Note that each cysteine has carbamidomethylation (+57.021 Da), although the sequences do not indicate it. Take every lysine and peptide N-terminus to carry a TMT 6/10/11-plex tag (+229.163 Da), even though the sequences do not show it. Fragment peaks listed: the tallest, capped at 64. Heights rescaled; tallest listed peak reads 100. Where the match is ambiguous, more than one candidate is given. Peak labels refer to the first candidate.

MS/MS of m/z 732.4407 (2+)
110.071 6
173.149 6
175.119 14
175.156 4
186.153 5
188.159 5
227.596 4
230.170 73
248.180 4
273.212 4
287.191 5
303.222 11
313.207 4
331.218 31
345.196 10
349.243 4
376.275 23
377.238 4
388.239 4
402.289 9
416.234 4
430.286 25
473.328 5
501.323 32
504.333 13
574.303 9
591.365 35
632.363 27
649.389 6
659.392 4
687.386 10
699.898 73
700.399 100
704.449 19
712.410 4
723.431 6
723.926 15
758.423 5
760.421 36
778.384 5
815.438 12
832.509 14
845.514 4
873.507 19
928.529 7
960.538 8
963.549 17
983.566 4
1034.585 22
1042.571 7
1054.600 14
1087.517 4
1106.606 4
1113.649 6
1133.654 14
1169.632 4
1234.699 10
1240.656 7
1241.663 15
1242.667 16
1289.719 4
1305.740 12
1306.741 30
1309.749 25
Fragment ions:
376.275 → y1
504.333 → y2
591.365 → y3
704.449 → y4
832.509 → y5
963.549 → y6
1034.585 → y7
1133.654 → y8
331.218 → b1
430.286 → b2
501.323 → b3
632.363 → b4
760.421 → b5
873.507 → b6
960.538 → b7
303.222 → a1
402.289 → a2
473.328 → a3
845.514 → a6
723.431 → precursor-H2O^2
723.926 → precursor-NH3^2
230.170 → tag ion
Match: TVAMQISQK (prob. 0.90)
Molecular formula: C58[13C]8H116N14[15N]2O18S; Monoisotopic mass: 1462.8583 Da; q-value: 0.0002; Protein match: Aldehyde dehydrogenase, cytosolic 1 (Aldh1a7, O35945); Location: 491-499; Organism: Mus musculus; Precursor neutral mass: 1462.867 Da; Order taken from the database: none

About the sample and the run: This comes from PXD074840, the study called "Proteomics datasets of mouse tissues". In terms of species, the sample is from Mus musculus. Enzymatic digestion was performed using trypsin. Acquisition details: instrument Orbitrap Exploris 240, fragmentation HCD.